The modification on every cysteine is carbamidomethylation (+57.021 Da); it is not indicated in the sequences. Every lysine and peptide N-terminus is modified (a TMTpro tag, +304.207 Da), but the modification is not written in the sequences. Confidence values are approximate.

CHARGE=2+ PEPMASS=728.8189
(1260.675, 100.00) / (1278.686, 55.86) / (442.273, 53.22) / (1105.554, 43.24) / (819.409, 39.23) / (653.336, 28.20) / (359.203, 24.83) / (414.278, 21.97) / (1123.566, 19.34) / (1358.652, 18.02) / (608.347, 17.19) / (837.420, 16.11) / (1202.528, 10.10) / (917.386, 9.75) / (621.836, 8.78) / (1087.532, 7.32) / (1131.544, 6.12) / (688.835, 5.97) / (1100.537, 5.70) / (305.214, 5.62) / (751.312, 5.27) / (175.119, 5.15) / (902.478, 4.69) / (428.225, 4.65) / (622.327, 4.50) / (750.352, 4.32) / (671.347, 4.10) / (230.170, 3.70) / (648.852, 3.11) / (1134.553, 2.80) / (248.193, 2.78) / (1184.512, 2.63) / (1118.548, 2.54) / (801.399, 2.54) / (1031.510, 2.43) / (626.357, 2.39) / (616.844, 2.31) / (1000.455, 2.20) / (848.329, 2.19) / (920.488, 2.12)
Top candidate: HPS(ph)PQS(ph)PSR
Posterior probability: 95%
Mods: phosphorylation on S3 and phosphorylation on S6 | Formula: C49[13C]7H92N16[15N]2O23P2 | Precursor error: -0.1 ppm | Bond coverage: 4 of 8 | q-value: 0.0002 | Protein match: Synaptopodin (Synpo, Q8CC35) | Residues: 225-233 | Organism: Mus musculus | Residues whose order the peaks leave open: P2-S3, P4-S6, P7-S8
Fragment annotation:
  175.119 y1
  305.214 intact tag
  359.203 y3
  414.278 a1
  428.225 y4-H3PO4
  442.273 b1
  608.347 b3-H3PO4
  653.336 y6-H3PO4
  751.312 y6
  917.386 y8-H3PO4
  1000.455 b6-H3PO4

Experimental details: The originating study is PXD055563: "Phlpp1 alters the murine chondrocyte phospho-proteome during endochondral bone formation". The analysed material came from Mus musculus. The sample: material: chondrocytes; extract: phosphopeptide enriched (Fe-NTA); fraction: 03. Digestion of the proteins employed trypsin. Data acquired on Orbitrap Fusion Lumos.